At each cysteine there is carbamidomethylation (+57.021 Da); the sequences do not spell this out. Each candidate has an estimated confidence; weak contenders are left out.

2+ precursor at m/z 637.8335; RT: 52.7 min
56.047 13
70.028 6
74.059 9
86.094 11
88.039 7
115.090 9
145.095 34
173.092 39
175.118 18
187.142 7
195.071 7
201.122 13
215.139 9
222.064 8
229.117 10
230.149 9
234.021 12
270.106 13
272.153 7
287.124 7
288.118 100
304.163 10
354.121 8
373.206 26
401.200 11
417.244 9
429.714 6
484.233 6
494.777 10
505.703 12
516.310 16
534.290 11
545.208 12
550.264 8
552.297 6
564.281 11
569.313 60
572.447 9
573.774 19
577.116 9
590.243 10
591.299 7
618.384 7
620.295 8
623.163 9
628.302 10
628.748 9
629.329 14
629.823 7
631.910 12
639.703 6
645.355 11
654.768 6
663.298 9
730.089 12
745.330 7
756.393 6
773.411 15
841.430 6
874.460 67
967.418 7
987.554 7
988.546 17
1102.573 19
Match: TADITQEVLER
Est. probability: 99%
Could also be: none
Bonds covered: 9 of 10; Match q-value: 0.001; Species: Haloferax mediterranei; Order not fixed by the main ion series: T1-A2
Peaks accounted for: 74.059 (a1), 86.094 (imm(L/I)), 88.039 (imm(D)), 145.095 (a2), 173.092 (b2), 175.118 (y1), 187.142 (internal-IT-CO), 201.122 (internal-DI-CO), 215.139 (internal-IT), 229.117 (internal-DI), 270.106 (b3-H2O), 288.118 (b3), 304.163 (y2), 373.206 (a4), 401.200 (b4), 417.244 (y3), 484.233 (b5-H2O), 516.310 (y4), 629.329 (p-NH3²⁺), 645.355 (y5), 756.393 (y6-NH3), 773.411 (y6), 874.460 (y7), 987.554 (y8), 1102.573 (y9)

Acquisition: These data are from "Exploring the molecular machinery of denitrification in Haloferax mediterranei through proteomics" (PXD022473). organism=Haloferax mediterranei ATCC 33500. The sample: strain: R-4 (ATCC 33500); material: membrane fraction (detergent micelles); genotype: wild type; treatment: anaerobic with 50 mM nitrate (denitrifying); time: 6 days anaerobic incubation; medium: 20% salt water with 0.5% yeast extract; extract: Triton X-100 solubilised membrane proteins; method: reversed-phase peptide LC, positive ESI QTOF, Auto MS/MS. The protease used was trypsin. Acquired with CID fragmentation.